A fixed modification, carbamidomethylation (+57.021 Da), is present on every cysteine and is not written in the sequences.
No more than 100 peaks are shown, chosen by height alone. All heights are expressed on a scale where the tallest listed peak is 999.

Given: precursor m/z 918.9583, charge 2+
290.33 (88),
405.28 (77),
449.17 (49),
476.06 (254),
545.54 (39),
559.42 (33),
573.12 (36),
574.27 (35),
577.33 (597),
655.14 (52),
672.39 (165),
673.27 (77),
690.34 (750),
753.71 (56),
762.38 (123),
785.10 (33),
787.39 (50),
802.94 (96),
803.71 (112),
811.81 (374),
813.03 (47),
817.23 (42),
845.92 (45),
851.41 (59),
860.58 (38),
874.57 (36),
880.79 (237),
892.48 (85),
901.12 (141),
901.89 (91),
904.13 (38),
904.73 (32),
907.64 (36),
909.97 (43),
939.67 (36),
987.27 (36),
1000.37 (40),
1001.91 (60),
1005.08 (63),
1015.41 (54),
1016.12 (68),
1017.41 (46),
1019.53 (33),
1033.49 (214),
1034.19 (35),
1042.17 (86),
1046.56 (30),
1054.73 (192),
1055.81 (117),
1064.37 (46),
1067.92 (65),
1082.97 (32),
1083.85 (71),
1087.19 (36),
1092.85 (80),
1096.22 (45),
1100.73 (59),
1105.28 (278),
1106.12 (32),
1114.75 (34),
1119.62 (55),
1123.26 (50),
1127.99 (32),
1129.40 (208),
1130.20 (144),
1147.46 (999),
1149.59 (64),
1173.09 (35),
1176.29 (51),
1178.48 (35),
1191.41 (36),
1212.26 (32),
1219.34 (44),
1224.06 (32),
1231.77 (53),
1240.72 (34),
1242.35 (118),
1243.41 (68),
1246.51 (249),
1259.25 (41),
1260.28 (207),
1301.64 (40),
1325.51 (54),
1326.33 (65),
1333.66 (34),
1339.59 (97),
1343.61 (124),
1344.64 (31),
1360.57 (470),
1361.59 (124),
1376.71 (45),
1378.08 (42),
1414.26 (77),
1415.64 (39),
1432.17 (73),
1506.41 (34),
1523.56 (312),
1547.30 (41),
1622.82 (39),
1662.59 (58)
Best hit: TIVYNVNDDILTADDR
How sure: 0.99
Modifications: none; Elemental formula: C78H125N21O30; Monoisotopic mass: 1835.8901 Da; Share of listed intensity explained: 52%; Bond coverage: 11 of 15; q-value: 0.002; Taxon: Lactiplantibacillus plantarum; Observed mass: 1835.902 Da; Residues whose order the peaks leave open: T1-I2, D8-L11
Fragment annotation: 290.33 -> y2, 405.28 -> y3, 449.17 -> a4, 476.06 -> y4, 573.12 -> b5-H2O, 577.33 -> y5, 690.34 -> y6 or b6, 762.38 -> y13(2+), 787.39 -> b7-NH3, 802.94 -> y14-H2O(2+), 811.81 -> y14(2+), 1015.41 -> y9-H2O, 1017.41 -> b9-NH3, 1033.49 -> y9, 1129.40 -> b10-H2O or y10-H2O, 1147.46 -> y10, 1246.51 -> y11, 1333.66 -> a12, 1343.61 -> b12-H2O or y12-NH3, 1360.57 -> y12, 1415.64 -> b13-NH3, 1523.56 -> y13, 1622.82 -> y14, 1662.59 -> b15

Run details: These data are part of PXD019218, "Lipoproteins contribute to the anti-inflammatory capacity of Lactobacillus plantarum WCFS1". Sample: Lactiplantibacillus plantarum WCFS1. Recorded for this sample: strain: WCFS1; material: culture supernatant proteins; medium: chemically defined medium; extract: TCA precipitation, SDS-PAGE gel slices; genotype: lgt deletion mutant; fraction: gel slice 1. Enzyme: trypsin. Fragmentation: CID; instrument: LTQ Orbitrap. Expect fragment mass errors of up to 0.5 m/z.